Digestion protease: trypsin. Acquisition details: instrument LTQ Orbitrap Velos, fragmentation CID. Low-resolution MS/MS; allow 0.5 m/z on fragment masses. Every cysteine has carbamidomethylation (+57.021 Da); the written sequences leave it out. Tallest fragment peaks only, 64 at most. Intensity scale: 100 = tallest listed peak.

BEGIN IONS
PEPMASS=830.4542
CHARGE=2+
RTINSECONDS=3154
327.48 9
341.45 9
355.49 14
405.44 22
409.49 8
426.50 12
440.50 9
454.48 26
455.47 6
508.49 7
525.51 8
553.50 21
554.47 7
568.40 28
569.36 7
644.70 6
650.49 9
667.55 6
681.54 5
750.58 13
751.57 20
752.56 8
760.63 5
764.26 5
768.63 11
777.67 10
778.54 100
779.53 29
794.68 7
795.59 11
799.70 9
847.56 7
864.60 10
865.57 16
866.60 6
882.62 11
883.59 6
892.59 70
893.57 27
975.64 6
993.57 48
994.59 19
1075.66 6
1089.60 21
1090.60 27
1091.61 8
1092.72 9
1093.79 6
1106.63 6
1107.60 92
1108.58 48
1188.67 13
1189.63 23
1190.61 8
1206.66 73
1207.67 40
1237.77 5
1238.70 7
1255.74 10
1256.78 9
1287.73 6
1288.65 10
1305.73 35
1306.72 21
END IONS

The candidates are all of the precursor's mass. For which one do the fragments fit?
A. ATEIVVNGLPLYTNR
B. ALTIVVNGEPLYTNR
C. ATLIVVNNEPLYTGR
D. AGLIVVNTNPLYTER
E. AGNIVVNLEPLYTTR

AGLIVVNTNPLYTER, option D. Matches (b and y ions) = 4 for A, 6 for B, 1 for C, 18 for D and 7 for E.

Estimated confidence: confident
Labelled peaks:
a4	327.48
b4	355.49
y3	405.44
a5	426.50
b5	454.48
b5 iso1	455.47
a6	525.51
b6	553.50
y4	568.40
y4 iso1	569.36
b7-NH3	650.49
b7	667.55
y5	681.54
b8-H2O	750.58
b8-NH3	751.57
b8-NH3 iso1	752.56
y6-H2O	760.63
b8	768.63
y6	778.54
y6 iso1	779.53
b9-H2O	864.60
b9-NH3	865.57
b9-NH3 iso1	866.60
b9	882.62
b9 iso1	883.59
y7	892.59
y7 iso1	893.57
y8-H2O	975.64
y8	993.57
y8 iso1	994.59
b11-NH3	1075.66
y9-H2O	1089.60
y9-NH3	1090.60
y9-NH3 iso1	1091.61
b11	1092.72
b11 iso1	1093.79
y9	1107.60
y9 iso1	1108.58
y10-H2O	1188.67
y10-NH3	1189.63
y10-NH3 iso1	1190.61
y10	1206.66
y10 iso1	1207.67
b12-H2O	1237.77
b12-NH3	1238.70
b12	1255.74
b12 iso1	1256.78
y11-H2O	1287.73
y11	1305.73
y11 iso1	1306.72